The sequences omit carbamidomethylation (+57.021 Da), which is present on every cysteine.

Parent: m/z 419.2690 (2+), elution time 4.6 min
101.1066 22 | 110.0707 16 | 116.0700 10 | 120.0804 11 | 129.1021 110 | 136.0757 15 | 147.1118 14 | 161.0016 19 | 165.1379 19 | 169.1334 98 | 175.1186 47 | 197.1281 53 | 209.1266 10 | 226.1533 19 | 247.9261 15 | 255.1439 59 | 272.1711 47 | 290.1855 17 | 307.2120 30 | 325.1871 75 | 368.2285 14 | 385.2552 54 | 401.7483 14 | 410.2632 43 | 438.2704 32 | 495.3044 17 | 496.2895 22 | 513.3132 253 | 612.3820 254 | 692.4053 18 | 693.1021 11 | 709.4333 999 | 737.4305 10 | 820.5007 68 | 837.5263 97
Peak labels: 175.1186 y1; 272.1711 y2; 385.2552 y3; 513.3132 y4; 612.3820 y5; 709.4333 y6; 226.1533 b2; 255.1439 y2-NH3; 368.2285 y3-NH3; 495.3044 y4-H2O; 496.2895 y4-NH3; 692.4053 y6-NH3; 209.1266 b2-NH3; 307.2120 b3-H2O; 101.1066 a1; 410.2632 precursor-H2O++; 837.5263 precursor; 169.1334 internal PV-CO; 197.1281 internal PV; 325.1871 internal PVQ; 438.2704 internal PVQL
Hits:
1. KPVQLPR | 99%
Mods: none
Monoisotopic mass: 836.5232 Da
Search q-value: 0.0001
Measured neutral mass: 836.523 Da
Residues whose order the peaks leave open: none

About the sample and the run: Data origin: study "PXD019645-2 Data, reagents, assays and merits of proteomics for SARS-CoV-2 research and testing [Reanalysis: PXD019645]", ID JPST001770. The peptides come from proteins digested with trypsin. MS/MS acquired on Orbitrap Fusion Lumos.